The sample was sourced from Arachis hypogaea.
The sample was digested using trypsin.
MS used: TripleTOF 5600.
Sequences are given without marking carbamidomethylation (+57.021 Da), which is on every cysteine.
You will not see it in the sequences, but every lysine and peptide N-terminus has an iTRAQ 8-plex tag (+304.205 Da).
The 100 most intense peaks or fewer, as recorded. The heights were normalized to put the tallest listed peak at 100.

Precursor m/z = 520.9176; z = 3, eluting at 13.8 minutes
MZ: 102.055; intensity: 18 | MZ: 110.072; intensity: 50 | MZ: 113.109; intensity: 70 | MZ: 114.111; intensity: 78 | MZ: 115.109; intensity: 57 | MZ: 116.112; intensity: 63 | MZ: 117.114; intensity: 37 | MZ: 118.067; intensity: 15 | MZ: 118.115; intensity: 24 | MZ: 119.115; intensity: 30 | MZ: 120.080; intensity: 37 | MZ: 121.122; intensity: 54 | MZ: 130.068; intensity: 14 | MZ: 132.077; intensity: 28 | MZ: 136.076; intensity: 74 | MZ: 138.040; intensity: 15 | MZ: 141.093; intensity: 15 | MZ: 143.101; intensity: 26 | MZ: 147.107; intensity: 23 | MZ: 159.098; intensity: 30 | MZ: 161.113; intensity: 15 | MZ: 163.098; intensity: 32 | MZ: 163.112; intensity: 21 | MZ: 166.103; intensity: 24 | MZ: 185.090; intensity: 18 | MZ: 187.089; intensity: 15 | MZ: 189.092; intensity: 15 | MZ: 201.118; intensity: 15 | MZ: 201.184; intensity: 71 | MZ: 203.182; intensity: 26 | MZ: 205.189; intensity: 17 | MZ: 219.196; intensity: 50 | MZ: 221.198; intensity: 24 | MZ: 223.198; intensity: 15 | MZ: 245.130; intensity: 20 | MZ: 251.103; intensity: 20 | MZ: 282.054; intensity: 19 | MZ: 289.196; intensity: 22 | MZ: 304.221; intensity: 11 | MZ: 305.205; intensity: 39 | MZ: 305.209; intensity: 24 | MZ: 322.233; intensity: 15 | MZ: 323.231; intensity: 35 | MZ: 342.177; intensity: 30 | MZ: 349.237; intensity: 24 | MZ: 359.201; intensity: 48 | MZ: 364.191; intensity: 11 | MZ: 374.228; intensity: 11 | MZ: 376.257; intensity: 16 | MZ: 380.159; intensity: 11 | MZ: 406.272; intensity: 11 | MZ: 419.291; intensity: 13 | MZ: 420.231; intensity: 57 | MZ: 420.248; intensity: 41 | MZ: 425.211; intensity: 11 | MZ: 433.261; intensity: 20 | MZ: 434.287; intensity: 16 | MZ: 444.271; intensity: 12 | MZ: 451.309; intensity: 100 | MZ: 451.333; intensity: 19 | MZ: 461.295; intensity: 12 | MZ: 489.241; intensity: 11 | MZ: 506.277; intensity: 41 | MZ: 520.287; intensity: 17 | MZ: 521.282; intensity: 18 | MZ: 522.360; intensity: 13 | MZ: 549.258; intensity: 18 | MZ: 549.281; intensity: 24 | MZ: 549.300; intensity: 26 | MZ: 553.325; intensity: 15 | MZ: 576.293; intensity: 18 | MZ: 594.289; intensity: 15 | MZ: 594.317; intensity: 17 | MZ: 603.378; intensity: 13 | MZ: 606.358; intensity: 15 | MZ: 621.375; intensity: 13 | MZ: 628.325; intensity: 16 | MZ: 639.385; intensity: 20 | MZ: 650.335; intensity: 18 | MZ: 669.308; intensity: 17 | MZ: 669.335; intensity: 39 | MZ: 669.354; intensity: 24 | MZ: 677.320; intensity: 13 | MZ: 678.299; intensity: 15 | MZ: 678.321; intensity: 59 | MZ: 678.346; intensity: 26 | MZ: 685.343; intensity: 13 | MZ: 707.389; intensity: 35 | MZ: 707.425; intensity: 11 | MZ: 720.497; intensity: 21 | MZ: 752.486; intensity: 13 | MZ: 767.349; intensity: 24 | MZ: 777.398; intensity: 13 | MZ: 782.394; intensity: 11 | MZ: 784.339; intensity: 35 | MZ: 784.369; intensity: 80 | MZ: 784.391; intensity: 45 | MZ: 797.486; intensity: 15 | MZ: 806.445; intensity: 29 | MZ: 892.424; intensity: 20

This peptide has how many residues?
It contains 10 residues.

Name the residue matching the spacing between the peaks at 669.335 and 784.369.
Spacing 115.034 -> asparagine (N) with deamidation, residue mass 115.027.

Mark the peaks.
{"102.055": "Imm-E", "113.109": "tag reporter", "114.111": "tag reporter", "115.109": "tag reporter", "116.112": "tag reporter", "117.114": "tag reporter", "118.115": "tag reporter", "119.115": "tag reporter", "121.122": "tag reporter", "136.076": "Imm-Y", "245.130": "y2-NH3", "305.209": "intact tag", "342.177": "y3-NH3", "359.201": "y3", "420.248": "b1", "489.241": "y4-NH3", "506.277": "y4", "549.281": "b2", "650.335": "a3", "669.335": "y5", "678.321": "b3", "767.349": "y6-NH3", "777.398": "b4", "784.369": "y6", "892.424": "b5"}

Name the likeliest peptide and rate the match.
DEEVN(deam)YFPSR
Assignment confidence: 98%

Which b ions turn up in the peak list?
b1, b2, b3, b4 and b5.

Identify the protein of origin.
Catalase (Ahy_A08g037744, A0A445BRP0), residues 386 to 395.

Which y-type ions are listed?
y3, y4, y5 and y6.

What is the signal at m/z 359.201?
m/z 359.201 corresponds to y3, i.e. the last 3 residues (PSR), charge 1+.